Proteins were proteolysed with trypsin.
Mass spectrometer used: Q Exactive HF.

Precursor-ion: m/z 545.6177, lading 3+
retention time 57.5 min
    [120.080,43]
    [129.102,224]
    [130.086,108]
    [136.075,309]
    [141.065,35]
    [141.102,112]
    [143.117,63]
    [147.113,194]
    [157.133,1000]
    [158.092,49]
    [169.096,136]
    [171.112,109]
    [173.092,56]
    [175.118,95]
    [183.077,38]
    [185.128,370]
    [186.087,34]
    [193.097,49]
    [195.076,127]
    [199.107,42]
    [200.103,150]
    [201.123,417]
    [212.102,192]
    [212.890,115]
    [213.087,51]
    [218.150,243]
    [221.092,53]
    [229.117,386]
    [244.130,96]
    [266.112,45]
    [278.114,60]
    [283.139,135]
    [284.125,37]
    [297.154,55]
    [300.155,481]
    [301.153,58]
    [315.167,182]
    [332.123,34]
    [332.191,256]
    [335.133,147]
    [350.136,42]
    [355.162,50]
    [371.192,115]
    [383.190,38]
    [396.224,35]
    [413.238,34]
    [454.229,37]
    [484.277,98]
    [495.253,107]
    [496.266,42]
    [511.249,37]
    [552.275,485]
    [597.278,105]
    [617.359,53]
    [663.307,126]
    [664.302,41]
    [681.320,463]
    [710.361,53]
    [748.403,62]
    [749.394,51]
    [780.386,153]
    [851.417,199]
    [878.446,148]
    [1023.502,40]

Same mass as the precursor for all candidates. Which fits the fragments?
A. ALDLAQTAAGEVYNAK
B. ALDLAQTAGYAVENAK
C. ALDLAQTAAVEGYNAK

Selected: C, ALDLAQTAAVEGYNAK. Series b and y, matched ions: 11 for A, 9 for B and 13 for C.

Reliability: almost certain
Explained peaks:
129.102	y1-H2O+
130.086	y1-NH3+
136.075	Y immonium
143.117	AV-CO internal
147.113	y1+
157.133	a2+
158.092	NA-CO internal
171.112	AV internal
173.092	TA internal
185.128	b2+
186.087	NA internal
193.097	GY-CO internal
200.103	AQ internal
201.123	y2-NH3+
218.150	y2+
221.092	GY internal
229.117	LD internal
244.130	TAA internal
278.114	YN internal
300.155	b3+
315.167	y3-NH3+
332.123	EGY-H2O internal
332.191	y3+
335.133	GYN internal
350.136	EGY internal
371.192	AAVE internal
413.238	b4+
484.277	b5+
495.253	y4+
552.275	y5+
663.307	y6-H2O+
664.302	y6-NH3+
681.320	y6+
780.386	y7+
851.417	y8+
1023.502	y10+